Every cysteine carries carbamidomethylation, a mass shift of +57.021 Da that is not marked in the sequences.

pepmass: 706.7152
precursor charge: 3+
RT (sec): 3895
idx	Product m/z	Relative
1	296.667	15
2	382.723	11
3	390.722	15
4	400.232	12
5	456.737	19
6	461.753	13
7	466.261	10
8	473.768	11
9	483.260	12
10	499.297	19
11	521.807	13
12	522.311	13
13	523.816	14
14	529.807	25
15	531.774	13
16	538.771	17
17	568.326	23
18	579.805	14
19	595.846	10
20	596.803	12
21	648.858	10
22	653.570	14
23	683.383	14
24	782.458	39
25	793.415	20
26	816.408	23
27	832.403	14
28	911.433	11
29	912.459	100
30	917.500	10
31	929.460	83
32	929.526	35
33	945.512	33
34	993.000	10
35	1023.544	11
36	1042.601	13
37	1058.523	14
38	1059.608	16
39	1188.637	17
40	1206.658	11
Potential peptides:
#1 RTVAAPSVFIFPP(+15.99)SDEQLK	long shot
#2 RTVAAPSVFIFP(+15.99)PSDEQLK	long shot
Localization is not certain.
Observed mass: 2117.124 Da
Assignments, assuming the first: y_8 929.460; b_8 782.458; b_9 929.526; b_5 499.297; y_9++ 538.771; b_7 683.383; y_9-H2O 1058.523; y_7 832.403; b_10++ isotope 522.311; b_10++ 521.807; b_10 1042.601; b_8-H2O++ 382.723; y_8-H2O 911.433

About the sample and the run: Enzyme used for proteolysis: trypsin. The instrument was Q Exactive.